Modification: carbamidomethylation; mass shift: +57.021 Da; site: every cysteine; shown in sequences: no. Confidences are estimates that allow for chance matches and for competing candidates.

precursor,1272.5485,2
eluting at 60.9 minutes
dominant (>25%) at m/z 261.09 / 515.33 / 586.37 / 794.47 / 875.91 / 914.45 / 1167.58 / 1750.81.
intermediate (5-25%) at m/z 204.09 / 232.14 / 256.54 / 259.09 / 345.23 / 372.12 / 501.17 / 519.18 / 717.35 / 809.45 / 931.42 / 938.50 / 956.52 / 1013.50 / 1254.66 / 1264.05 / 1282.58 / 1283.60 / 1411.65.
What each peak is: 232.14 y2, 345.23 y3, 515.33 y5, 586.37 y6, 794.47 y8, 1167.58 y11, 1282.58 y12, 1411.65 y13, 1750.81 y16, 875.91 y16^2, 259.09 b2, 519.18 b4, 931.42 y17-17^2, 372.12 b3-18, 501.17 b4-18, 1264.05 precursor-17^2, 261.09 internal-EM
Plausible peptides:
1. EEMEFQPNQEDEEDAHAGIIGR (confident)
Theoretical neutral mass: 2543.0871 Da; Error: -1.8 ppm; Explained intensity: 75%; Backbone bonds with an ion: 11 of 21; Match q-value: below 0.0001; Source protein: Bestrophin-1 (BEST1, O76090); Taxon: Homo sapiens; Precursor neutral mass: 2543.082 Da; Order taken from the database: M3-E4, F5-Q6, P7-Q9, E12-D14, A15-H16, G18-I19, G21-R22

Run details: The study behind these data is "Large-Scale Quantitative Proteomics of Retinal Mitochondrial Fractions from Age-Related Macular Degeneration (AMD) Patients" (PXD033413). The sample was obtained from Homo sapiens. The sample: material: retinal pigment epithelium, organelle-enriched fraction; clinical group: no AMD (Minnesota Grading System stage 1). Proteins were subjected to digestion with trypsin. Instrument for these spectra: Orbitrap Fusion Lumos.